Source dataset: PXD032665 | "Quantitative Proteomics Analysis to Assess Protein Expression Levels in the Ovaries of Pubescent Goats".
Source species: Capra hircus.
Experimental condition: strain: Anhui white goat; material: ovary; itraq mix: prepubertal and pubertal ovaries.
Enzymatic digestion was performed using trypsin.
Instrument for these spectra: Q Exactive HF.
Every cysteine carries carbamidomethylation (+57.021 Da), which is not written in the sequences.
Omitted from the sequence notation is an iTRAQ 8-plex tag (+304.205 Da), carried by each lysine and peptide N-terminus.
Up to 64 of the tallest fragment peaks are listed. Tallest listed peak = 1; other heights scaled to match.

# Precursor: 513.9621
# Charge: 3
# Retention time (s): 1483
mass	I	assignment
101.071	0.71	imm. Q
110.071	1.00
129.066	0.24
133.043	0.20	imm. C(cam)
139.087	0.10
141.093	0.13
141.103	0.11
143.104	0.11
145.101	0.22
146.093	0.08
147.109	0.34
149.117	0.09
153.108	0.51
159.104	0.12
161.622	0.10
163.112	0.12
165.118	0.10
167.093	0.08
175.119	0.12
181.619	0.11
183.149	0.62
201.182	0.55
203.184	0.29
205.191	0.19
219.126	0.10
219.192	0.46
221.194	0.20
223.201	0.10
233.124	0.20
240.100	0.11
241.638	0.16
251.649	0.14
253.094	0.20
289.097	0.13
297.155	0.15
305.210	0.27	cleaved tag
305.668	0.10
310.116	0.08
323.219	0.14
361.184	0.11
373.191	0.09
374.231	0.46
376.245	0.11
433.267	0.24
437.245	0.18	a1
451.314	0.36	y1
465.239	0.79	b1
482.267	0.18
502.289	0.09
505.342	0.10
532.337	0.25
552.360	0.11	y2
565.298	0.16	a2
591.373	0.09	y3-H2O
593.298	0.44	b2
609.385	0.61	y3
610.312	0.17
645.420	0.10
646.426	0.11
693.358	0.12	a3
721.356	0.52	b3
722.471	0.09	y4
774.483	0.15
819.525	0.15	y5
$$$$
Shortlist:
* CQQPIGTK, almost certain
PTMs: only the fixed ones; Elemental formula: C52[13C]14H114N18[15N]2O19S; Monoisotopic mass: 1538.8700 Da; Precursor error: -3.6 ppm; Matched intensity: 33%; Backbone bonds with an ion: 7 of 7; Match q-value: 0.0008; Measured neutral mass: 1538.864 Da; Residues whose order the peaks leave open: none